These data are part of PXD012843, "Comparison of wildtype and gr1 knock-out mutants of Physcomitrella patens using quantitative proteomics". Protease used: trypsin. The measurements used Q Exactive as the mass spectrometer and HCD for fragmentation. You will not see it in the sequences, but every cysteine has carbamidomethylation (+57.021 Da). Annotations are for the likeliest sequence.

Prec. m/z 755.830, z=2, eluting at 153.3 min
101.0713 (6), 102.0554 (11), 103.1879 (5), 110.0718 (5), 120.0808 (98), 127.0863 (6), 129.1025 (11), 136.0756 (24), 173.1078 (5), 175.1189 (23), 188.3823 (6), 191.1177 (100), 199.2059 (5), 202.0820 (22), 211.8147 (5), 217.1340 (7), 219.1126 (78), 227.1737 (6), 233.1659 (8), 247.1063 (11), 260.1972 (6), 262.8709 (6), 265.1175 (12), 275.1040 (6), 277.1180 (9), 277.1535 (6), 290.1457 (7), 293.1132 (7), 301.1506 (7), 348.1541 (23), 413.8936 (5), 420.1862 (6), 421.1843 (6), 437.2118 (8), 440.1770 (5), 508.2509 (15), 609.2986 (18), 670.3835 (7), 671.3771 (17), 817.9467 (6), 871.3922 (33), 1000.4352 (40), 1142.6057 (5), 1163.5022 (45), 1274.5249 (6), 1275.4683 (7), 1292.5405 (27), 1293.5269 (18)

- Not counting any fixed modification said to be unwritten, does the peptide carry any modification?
  None to report.

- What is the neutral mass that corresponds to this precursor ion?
  (m/z − 1.00728) × 2 = 1509.645 Da.

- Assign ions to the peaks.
  175.1189 y1 +R; 290.1457 y2 +D; 437.2118 y3 +F; 508.2509 y4 +A; 609.2986 y5 +T; 871.3922 y7 +DF; 1000.4352 y8 +E; 1163.5022 y9 +Y; 1292.5405 y10 +E; 219.1126 b2 +AF; 348.1541 b3 +E; 420.1862 y3-NH3; 1274.5249 y10-H2O; 191.1177 a2; 265.1175 int EY-CO; 275.1040 int EY-H2O; 277.1180 int FE; 293.1132 int EY; 102.0554 Imm-E; 120.0808 Imm-F; 136.0756 Imm-Y

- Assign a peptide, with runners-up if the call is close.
  AFEYEDFTAFDR (confidence 0.99)

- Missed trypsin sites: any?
  Missed sites: 0.

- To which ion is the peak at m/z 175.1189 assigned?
  At m/z 175.1189 the ion is y1, which denotes the last residue (R), charge 1+.

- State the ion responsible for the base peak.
  The peak at m/z 191.1177 is a2: the first 2 residues (AF), charge 1+, minus CO.